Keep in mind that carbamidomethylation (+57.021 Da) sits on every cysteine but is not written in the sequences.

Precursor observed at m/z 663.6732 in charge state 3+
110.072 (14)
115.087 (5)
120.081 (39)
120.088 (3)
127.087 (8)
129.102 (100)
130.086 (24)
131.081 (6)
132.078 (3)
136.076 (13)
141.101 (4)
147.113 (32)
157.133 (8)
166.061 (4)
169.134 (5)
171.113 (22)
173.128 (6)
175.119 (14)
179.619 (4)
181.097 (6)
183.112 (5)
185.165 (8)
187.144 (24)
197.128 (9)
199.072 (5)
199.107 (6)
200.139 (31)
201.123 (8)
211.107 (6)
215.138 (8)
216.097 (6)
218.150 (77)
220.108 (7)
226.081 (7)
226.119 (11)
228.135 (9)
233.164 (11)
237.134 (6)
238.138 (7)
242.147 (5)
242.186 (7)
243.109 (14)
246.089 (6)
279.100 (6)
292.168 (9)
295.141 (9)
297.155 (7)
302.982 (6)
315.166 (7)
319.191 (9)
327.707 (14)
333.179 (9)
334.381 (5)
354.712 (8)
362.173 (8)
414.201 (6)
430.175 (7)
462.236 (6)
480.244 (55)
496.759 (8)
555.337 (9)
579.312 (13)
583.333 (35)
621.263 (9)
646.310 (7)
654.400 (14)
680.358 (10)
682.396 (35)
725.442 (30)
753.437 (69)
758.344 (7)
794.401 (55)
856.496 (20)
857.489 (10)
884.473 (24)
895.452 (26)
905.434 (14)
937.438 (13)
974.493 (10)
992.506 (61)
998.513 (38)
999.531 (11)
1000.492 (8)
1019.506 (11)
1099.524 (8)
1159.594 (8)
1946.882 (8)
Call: [Acetyl]-AAKNQVAMNPQNTVFDAK 90%
Calculated monoisotopic mass: 1987.9786 Da
Mass error: +9.6 ppm
Intensity explained: 38%
Bond coverage: 8 of 17
Protein match: Heat shock 70 kDa protein 1-like (HSPA1L, P34931)
Position in protein: 56-73
Protein's organism: Homo sapiens
Order not fixed by the main ion series: A1-N9, P10-Q11
Annotated peaks: 120.08 (Imm-F), 129.10 (y1-18), 130.09 (y1-17), 147.11 (y1), 200.14 (y2-18), 201.12 (y2-17), 218.15 (y2), 315.17 (y3-18), 333.18 (y3), 362.17 (int(VFD)), 462.24 (y4-18), 480.24 (y4), 579.31 (y5), 646.31 (b12-18^2), 680.36 (y6), 794.40 (y7), 905.43 (y8-17), 1019.51 (y9)

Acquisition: Origin (species): Homo sapiens. MS/MS fragmentation: HCD.